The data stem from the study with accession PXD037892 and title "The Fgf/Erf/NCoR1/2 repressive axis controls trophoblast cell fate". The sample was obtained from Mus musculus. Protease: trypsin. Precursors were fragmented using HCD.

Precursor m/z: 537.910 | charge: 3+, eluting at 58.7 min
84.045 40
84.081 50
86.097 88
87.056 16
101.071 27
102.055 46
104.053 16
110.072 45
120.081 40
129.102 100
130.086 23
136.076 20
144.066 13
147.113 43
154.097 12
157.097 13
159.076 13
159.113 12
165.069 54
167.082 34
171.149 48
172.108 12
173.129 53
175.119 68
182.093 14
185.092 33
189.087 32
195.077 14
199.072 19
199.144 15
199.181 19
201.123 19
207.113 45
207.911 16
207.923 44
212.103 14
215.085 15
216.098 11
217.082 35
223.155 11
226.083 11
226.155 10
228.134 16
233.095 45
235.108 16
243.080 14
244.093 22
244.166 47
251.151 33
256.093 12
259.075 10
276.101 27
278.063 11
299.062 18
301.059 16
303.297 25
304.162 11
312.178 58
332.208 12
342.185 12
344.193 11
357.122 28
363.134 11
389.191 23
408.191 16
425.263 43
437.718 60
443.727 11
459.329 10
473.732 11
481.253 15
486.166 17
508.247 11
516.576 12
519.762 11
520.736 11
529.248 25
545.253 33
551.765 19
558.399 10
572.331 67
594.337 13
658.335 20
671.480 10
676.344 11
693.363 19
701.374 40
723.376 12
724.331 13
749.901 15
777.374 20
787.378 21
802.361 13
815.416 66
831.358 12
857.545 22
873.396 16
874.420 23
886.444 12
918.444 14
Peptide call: M(ox)QSFSEVELHNM(ox)K (confidence 99%)
Mods: oxidation on M1 and oxidation on M12 | Molecular formula: C67H106N18O24S2 | Calculated monoisotopic mass: 1610.7069 Da | Share of listed intensity explained: 33% | Bond coverage: 10 of 12 | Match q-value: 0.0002 | Protein match: Dystroglycan 1 (Dag1, Q62165) | Residues: 212-224 | Species: Mus musculus | Neutral mass: 1610.708 Da | Order taken from the database: M1-Q2, N11-M12
What each peak is: 84.045: E-H2O immonium; 84.081: K-NH3 immonium; 86.097: L/I immonium; 87.056: N immonium; 101.071: Q immonium; 102.055: E immonium; 104.053: M immonium; 110.072: H immonium; 120.081: F immonium; 129.102: y1-H2O; 130.086: y1-NH3; 147.113: y1; 212.103: b2-CH4SO; 259.075: b2-NH3; 276.101: b2; 344.193: y3-CH4SO; 363.134: b3; 408.191: y3; 443.727: y7(2+); 481.253: y4-CH4SO; 508.247: y8(2+); 516.576: parent-CH4SO(3+); 519.762: y9-CH4SO(2+); 545.253: y4; 551.765: y9(2+); 594.337: y5-CH4SO; 658.335: y5; 723.376: y6-CH4SO; 724.331: y12-NH3(2+); 787.378: y6; 886.444: y7